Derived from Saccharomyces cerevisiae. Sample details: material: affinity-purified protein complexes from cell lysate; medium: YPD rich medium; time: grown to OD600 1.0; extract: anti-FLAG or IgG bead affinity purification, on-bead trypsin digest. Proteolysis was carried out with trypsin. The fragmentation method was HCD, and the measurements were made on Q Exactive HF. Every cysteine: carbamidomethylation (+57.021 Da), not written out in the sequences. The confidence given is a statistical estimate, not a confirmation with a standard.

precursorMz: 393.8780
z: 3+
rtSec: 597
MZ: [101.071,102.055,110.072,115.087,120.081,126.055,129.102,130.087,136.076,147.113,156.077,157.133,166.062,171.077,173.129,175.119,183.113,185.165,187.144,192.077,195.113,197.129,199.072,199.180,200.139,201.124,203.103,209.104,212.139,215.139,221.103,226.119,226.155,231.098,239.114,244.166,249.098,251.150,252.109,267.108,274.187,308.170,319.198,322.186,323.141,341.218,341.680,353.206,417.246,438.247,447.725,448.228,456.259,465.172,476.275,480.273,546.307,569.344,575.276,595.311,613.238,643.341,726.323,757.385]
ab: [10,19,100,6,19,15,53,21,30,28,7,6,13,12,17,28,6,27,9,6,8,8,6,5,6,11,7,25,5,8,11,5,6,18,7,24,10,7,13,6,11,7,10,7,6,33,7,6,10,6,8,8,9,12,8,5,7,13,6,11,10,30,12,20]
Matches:
* ITEMHNIPPK, 0.99
Modified residues: none
Calculated monoisotopic mass: 1178.6118 Da
Taxon: Saccharomyces cerevisiae
Ions assigned: 102.055 (imm E) | 110.072 (imm H) | 129.102 (y1-H2O) | 130.087 (y1-NH3) | 147.113 (y1) | 187.144 (a2) | 197.129 (b2-H2O) | 215.139 (b2) | 226.155 (y2-H2O) | 244.166 (y2) | 341.218 (y3) | 353.206 (y6^2) | 726.323 (b6)